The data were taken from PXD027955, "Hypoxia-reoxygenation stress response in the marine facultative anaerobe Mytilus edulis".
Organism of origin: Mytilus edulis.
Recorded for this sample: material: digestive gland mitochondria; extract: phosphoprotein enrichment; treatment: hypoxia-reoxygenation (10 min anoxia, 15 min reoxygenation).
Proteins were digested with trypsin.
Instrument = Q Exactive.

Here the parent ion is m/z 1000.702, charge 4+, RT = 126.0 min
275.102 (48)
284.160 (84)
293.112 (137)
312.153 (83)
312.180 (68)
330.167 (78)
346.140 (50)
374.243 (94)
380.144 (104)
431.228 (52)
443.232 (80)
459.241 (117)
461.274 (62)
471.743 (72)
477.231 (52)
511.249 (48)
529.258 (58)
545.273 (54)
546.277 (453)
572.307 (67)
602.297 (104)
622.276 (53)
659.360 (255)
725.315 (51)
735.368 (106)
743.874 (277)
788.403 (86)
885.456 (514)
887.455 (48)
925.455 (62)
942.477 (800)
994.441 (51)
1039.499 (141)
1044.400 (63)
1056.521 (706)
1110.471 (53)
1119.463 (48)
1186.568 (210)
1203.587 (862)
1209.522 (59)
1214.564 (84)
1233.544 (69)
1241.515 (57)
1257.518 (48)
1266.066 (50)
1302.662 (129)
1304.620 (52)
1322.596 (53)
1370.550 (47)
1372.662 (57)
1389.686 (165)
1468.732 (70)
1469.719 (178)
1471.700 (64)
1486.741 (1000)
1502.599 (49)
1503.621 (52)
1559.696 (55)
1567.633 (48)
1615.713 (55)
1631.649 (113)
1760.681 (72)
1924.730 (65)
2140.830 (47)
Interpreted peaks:
y2	312.180
y3	459.241
y4	546.277
y5	659.360
y6	788.403
y7	885.456
y7^2	443.232
y8	942.477
y8^2	471.743
y9	1056.521
y10	1203.587
y10^2	602.297
y11	1302.662
y12	1389.686
y13	1486.741
y13^2	743.874
y22^2	1322.596
y31^3	1209.522
b3	374.243
b4	461.274
b21^2	1257.518
y8-17	925.455
y9-17	1039.499
y10-17	1186.568
y12-17	1372.662
y13-18	1468.732
y13-17	1469.719
b5-18	572.307
b6-18	735.368
internal EY-18	275.102
internal PSV	284.160
internal EY	293.112
internal LSE-18	312.153
internal LSE	330.167
internal SEY	380.144
internal PSVF	431.228
internal EISF	477.231
internal PSVFN	545.273
Candidate peptides:
1. FLLSEYEGSTNDLHTWN[Deamidated]DM[Oxidation]NEPSVFNGPEISFHR (confidence 50%)
2. FLLSEYEGSTNDLHTWNDM[Oxidation]N[Deamidated]EPSVFNGPEISFHR (confidence 25%)
3. FLLSEYEGSTN[Deamidated]DLHTWNDM[Oxidation]NEPSVFNGPEISFHR (confidence 5%)
4. FLLSEYEGSTNDLHTWNDM[Oxidation]NEPSVFNGPEISFHR via the M+1 peak (confidence 5%)
5. anything else (confidence 15%)
Organism: Mytilus edulis